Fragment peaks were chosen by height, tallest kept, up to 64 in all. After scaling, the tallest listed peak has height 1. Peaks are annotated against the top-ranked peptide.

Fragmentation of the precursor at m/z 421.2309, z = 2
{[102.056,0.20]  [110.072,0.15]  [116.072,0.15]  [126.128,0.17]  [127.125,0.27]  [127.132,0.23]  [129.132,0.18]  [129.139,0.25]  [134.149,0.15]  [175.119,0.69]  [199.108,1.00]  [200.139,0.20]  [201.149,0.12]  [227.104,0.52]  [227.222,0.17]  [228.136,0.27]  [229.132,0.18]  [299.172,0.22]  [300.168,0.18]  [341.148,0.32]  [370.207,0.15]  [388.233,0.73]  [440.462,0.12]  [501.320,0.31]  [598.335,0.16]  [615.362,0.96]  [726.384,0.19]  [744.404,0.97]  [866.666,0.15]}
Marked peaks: 175.119: y1; 388.233: y4; 501.320: y5; 615.362: y6; 744.404: y7; 227.104: b2; 341.148: b3; 229.132: y2-NH3; 300.168: y3-NH3; 598.335: y6-NH3; 199.108: a2; 200.139: int(NI-CO); 228.136: int(NI); 299.172: int(NIA); 102.056: immonium E
Candidate: PENIAAAR, 99%
Modified residues: none; Mass error: +2.2 ppm; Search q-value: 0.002; Protein: Microtubule-associated protein 1A (Map1a, Q9QYR6); Position in protein: 634-641; Neutral mass: 840.447 Da; Residues the ladder does not order: none

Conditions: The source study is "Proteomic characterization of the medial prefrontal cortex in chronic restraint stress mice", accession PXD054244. Sample origin: Mus musculus. Recorded for this sample: material: medial prefrontal cortex. Proteins were cut into peptides with trypsin. Which instrument? Orbitrap Fusion Lumos.